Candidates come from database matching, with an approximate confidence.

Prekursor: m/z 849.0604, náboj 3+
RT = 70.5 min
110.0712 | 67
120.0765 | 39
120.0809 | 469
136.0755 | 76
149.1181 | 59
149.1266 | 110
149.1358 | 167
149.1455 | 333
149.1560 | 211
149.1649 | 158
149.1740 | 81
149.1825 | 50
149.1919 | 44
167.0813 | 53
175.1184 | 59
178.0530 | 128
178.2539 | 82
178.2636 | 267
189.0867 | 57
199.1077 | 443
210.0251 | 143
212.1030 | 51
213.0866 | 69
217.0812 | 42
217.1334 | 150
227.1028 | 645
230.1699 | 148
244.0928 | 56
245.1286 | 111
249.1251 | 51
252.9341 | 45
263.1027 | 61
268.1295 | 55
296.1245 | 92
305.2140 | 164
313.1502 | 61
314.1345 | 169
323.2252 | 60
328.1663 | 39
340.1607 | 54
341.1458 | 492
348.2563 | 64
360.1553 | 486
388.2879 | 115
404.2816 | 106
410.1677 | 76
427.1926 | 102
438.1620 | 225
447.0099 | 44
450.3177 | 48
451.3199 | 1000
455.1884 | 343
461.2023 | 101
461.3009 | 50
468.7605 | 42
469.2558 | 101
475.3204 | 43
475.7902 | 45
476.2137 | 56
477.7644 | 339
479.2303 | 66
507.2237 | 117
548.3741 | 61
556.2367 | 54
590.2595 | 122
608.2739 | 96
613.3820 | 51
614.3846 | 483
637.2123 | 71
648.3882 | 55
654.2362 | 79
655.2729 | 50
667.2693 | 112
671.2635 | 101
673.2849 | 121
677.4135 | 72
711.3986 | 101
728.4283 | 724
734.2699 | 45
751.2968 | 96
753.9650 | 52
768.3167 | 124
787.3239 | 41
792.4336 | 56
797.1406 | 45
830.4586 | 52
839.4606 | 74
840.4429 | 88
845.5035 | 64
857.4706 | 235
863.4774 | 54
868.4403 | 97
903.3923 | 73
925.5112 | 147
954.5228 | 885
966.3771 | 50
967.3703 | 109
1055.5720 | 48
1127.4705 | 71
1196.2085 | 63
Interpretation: DTPENNPDTPFDFTPENYK[+304.2071]
Reliability: almost certain
Mods: a TMTpro tag on K19 | Calculated monoisotopic mass: 2544.1617 Da | Share of listed intensity explained: 54% | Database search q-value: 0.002
Peak annotations: y1 451.3199; y2 614.3846; y3 728.4283; y4 857.4706; y5 954.5228; y5^2 477.7644; y6 1055.5720; b2 217.0812; b3 314.1345; b6 671.2635; b7 768.3167; y3-NH3 711.3986; y4-H2O 839.4606; y4-NH3 840.4429; y5-H2O^2 468.7605; y5-NH3^2 469.2558; b3-H2O 296.1245; b6-NH3 654.2362; b7-NH3 751.2968; b9-H2O 966.3771; b9-NH3 967.3703; a2 189.0867; PEN internal 341.1458; PFD internal 360.1553; PENN internal 455.1884; DTPF internal 461.2023; PFDF internal 507.2237; PFDFT internal 608.2739; PENNPD internal 667.2693; PDTPFD internal 673.2849; immonium F 120.0809; immonium Y 136.0755; cleaved tag 305.2140

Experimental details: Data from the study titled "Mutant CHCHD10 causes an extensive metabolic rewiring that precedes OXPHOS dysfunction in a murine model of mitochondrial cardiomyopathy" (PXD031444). Species of origin: Mus musculus. Recorded for this sample: material: heart. enzyme=trypsin. Instrument: Orbitrap Fusion Lumos, HCD.